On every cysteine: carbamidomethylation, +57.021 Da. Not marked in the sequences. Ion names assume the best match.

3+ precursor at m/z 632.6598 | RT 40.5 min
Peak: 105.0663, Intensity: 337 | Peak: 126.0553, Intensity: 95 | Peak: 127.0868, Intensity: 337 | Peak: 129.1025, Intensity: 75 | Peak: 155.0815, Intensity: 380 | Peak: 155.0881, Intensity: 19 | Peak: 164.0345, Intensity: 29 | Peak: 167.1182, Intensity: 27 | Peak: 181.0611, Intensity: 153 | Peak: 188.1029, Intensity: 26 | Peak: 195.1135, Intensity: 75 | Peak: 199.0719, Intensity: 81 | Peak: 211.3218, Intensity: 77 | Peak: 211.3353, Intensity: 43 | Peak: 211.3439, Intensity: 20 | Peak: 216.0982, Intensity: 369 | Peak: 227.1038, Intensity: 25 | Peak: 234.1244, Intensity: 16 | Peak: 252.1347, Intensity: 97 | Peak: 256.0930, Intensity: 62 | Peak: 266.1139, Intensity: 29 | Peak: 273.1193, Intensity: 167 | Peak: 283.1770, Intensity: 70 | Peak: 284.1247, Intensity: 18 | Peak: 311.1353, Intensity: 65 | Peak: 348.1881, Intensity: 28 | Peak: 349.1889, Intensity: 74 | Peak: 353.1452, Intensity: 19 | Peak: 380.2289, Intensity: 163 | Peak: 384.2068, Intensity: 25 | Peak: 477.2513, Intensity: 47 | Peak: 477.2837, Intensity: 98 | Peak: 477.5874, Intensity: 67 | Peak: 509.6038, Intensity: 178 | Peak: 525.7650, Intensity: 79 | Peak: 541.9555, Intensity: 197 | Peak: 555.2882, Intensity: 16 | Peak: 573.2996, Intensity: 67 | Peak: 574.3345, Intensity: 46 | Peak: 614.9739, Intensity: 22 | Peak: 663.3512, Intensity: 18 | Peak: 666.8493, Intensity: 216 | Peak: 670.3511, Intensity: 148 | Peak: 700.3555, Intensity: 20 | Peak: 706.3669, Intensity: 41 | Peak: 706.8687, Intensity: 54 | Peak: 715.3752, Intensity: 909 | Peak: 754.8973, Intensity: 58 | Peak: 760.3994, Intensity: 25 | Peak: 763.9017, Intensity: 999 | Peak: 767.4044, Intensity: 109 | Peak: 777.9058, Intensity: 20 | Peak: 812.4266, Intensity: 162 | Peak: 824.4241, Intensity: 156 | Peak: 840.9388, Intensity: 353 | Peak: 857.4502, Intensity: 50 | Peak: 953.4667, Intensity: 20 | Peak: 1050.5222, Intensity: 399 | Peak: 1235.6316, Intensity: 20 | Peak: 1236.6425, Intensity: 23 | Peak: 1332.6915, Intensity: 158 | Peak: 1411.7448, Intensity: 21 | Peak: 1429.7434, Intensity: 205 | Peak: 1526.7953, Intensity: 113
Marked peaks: internal GP-CO (127.0868), y1-H2O (129.1025), internal GP (155.0815), internal PP-CO (167.1182), a2 (188.1029), internal PP (195.1135), b2-NH3 (199.0719), b2 (216.0982), internal PQ(+0.98) (227.1038), internal GPP (252.1347), b3-NH3 (256.0930), b3 (273.1193), internal PGK (283.1770), internal PQ(+0.98)G (284.1247), y4 (348.1881), internal GPPP (349.1889), b4-NH3 (353.1452), internal PPGK (380.2289), y8++ (384.2068), internal PPPGK (477.2837), y11++ (525.7650), y17+++ (541.9555), y6-H2O (555.2882), y6 (573.2996), internal PPPPGK (574.3345), y14++ (666.8493), y7 (670.3511), y15-H2O++ (706.3669), y15-NH3++ (706.8687), y15++ (715.3752), y16-H2O++ (754.8973), y16++ (763.9017), y8 (767.4044), y17++ (812.4266), y9 (824.4241), y18++ (840.9388), y10 (953.4667), y11 (1050.5222), y13 (1235.6316), y13 isotope (1236.6425), y14 (1332.6915), y15-H2O (1411.7448), y15 (1429.7434), y16 (1526.7953)
Match: SQGPPPPGKPQ(+0.98)GPPPQGGSK
Certainty: 99%
Elemental formula: C83H130N24O27 | Mass error: +2.0 ppm | Share of listed intensity explained: 84%

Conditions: The sample is from Homo sapiens. Fragmentation method: HCD.